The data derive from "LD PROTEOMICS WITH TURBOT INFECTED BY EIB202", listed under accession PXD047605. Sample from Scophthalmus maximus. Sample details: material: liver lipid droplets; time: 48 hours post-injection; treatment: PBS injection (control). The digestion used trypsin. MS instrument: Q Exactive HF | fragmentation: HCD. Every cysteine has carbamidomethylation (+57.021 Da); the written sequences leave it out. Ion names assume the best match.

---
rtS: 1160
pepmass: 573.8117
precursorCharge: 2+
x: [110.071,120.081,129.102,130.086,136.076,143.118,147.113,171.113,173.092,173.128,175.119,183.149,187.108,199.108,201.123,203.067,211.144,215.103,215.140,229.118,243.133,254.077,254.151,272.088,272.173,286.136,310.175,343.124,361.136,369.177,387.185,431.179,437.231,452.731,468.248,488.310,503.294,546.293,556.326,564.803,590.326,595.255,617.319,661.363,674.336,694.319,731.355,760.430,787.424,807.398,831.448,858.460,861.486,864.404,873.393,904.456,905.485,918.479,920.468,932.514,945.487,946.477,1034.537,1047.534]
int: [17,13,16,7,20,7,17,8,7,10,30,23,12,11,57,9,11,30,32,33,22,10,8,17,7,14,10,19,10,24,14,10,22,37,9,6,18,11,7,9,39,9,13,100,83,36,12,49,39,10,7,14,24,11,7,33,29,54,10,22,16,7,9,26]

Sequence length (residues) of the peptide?
12 residues in total.

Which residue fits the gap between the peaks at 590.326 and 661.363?
The observed gap, 71.037, agrees with the residue mass of alanine (A), 71.037.

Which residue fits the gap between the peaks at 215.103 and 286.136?
The match is alanine (A): gap 71.033, residue mass 71.037.

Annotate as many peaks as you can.
| m/z | ion |
|---|---|
| 175.119 | y1 +R |
| 503.294 | y5 |
| 590.326 | y6 +S |
| 661.363 | y7 +A |
| 760.430 | y8 +V |
| 861.486 | y9 +T |
| 932.514 | y10 +A |
| 1047.534 | y11 +D |
| 215.103 | b2 +VD |
| 286.136 | b3 +A |
| 387.185 | b4 +T |
| 369.177 | b4-H2O |
| 468.248 | b5-H2O |
| 187.108 | a2 |
| 564.803 | prec-H2O²⁺ |

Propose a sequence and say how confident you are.
VDATVASGLASR - 0.99
Probable co-eluting peptide: DSSALGQQWR [z=2] - b2 203.067, b4 361.136, y4 617.319, y5 674.336, y6 787.424, y7 858.460, y8 945.487